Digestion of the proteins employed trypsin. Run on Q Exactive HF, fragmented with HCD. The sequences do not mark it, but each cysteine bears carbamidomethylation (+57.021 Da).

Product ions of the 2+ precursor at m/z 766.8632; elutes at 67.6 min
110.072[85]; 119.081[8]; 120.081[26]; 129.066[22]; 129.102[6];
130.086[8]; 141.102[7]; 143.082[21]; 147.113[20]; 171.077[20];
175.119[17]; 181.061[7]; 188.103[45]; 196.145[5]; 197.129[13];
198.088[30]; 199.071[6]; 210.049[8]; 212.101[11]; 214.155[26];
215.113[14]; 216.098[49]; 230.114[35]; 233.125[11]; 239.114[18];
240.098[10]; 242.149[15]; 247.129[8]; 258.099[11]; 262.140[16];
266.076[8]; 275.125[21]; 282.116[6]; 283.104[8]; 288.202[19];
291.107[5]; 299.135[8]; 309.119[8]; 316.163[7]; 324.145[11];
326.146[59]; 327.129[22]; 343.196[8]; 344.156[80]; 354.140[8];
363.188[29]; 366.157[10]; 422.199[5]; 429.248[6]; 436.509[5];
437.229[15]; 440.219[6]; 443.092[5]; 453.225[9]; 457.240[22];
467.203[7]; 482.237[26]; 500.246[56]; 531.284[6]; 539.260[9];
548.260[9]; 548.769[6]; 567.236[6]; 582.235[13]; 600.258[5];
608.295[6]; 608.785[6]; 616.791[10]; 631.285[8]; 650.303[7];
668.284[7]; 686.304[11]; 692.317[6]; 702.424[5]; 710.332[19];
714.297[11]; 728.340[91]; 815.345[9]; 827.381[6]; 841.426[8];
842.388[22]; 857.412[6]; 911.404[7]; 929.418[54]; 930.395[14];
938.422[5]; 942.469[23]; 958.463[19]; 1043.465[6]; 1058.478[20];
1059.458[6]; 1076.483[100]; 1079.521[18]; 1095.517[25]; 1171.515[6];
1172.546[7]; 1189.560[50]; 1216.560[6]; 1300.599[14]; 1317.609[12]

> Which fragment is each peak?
{"147.113": "y(1) +K", "262.140": "y(2) +D", "363.188": "y(3) +T", "500.246": "y(4) +H", "631.285": "y(5) +M", "728.340": "y(6) +P", "842.388": "y(7) +N", "929.418": "y(8) +S", "1076.483": "y(9) +F", "1189.560": "y(10) +I", "216.098": "b(2) +NT", "344.156": "b(3) +Q", "457.240": "b(4) +I", "129.102": "y(1)-H2O", "130.086": "y(1)-NH3", "482.237": "y(4)-H2O", "710.332": "y(6)-H2O", "911.404": "y(8)-H2O", "1058.478": "y(9)-H2O", "1059.458": "y(9)-NH3", "1172.546": "y(10)-NH3", "1300.599": "y(11)-NH3", "198.088": "b(2)-H2O", "199.071": "b(2)-NH3", "326.146": "b(3)-H2O", "327.129": "b(3)-NH3", "188.103": "a(2)", "316.163": "a(3)", "429.248": "a(4)", "212.101": "NP internal", "214.155": "QI-CO internal", "230.114": "TQ internal", "239.114": "HT internal", "242.149": "QI internal", "299.135": "SNP internal", "343.196": "TQI internal", "354.140": "HTD internal", "366.157": "PMH internal", "467.203": "PMHT internal", "582.235": "PMHTD internal", "110.072": "imm. H", "120.081": "imm. F"}

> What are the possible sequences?
NTQIFSNPMHTDK
Posterior probability: 99%
Alternative assignments: -

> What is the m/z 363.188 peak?
It is y(3) at m/z 363.188: the last 3 residues (TDK), charge 1+.